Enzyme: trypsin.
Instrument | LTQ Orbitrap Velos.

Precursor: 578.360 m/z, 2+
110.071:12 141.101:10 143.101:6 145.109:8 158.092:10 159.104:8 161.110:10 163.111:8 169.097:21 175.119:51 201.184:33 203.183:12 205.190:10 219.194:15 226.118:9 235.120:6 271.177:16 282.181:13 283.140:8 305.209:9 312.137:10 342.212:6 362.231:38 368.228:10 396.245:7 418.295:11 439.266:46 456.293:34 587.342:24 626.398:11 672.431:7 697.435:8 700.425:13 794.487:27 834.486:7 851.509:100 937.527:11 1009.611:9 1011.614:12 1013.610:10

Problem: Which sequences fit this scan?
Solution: (itraq8)-GPAGIPALR (confident)

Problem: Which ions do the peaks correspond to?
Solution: 141.10 PA-CO internal, 158.09 y1-NH3, 169.10 PA internal, 175.12 y1, 226.12 PAG internal, 271.18 y2-NH3, 282.18 IPA internal, 342.21 y3-NH3, 362.23 b1, 439.27 y4-NH3, 456.29 y4, 587.34 b4, 626.40 y6, 672.43 a5, 697.44 y7, 700.43 b5, 794.49 y8

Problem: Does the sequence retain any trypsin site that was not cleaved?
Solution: Zero missed sites.

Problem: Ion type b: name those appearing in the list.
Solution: b1, b4 and b5.